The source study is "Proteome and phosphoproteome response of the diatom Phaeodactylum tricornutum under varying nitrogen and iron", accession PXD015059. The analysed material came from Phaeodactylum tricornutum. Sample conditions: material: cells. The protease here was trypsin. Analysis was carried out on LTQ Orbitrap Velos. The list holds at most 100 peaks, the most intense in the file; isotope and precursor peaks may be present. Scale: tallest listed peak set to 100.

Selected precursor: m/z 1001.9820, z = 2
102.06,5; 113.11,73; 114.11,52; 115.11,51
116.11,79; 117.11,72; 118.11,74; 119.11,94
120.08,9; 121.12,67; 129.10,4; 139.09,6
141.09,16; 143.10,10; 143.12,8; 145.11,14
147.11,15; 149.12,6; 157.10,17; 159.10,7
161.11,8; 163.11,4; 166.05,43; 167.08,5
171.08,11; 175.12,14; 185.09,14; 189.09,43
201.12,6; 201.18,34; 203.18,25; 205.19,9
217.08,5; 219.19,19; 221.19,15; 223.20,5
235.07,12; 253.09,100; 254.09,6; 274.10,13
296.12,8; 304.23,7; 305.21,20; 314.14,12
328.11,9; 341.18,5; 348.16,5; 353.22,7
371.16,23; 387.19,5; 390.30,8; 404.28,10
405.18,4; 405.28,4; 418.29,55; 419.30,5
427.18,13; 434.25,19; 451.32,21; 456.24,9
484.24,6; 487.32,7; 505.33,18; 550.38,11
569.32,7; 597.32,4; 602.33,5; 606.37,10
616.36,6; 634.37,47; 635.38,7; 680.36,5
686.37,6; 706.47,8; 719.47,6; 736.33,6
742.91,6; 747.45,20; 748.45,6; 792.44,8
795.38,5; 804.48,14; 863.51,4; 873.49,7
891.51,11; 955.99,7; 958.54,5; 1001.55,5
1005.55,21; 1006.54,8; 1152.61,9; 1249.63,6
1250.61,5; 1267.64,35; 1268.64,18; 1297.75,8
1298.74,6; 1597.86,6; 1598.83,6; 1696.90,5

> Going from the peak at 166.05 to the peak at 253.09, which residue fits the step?
The distance between the peaks is 87.04, which fits the residue mass of serine (S), 87.03.

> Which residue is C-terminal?
M, methionine.

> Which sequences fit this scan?
(+304.21)-LSELGSNFDPSEGISM(+15.99) - 99%

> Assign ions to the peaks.
253.09 y2, 119.11 tag reporter, 116.11 tag reporter, 118.11 tag reporter, 113.11 tag reporter, 117.11 tag reporter, 121.12 tag reporter, 418.29 b1, 114.11 tag reporter, 115.11 tag reporter, 634.37 b3, 166.05 y1, 189.09 y2-CH4SO, 1267.64 b9, 371.16 internal PSEG, 1005.55 b7, 747.45 b4, 505.33 b2, 1268.64 b9 isotope, 804.48 b5, 274.10 internal SEG, 235.07 y2-H2O, 314.14 internal PSE, 891.51 b6, 606.37 a3, 1152.61 b8, 296.12 internal PSE-H2O, 390.30 a1, 487.32 b2-H2O, 873.49 b6-H2O, 616.36 b3-H2O, 748.45 b4 isotope, 254.09 y2 isotope, 1249.63 b9-H2O, 736.33 y7, 1250.61 b9-NH3, 419.30 b1 isotope, 102.06 immonium E, 387.19 internal SELG, 348.16 y3-H2O, 863.51 a6, 405.18 y4-H2O

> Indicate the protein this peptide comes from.
Ascorbate peroxidase (APX1, B7G384), residues 246 to 261.

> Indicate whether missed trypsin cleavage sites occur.
Zero missed sites.

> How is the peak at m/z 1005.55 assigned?
At m/z 1005.55: b7, corresponding to the first 7 residues (LSELGSN), charge 1+.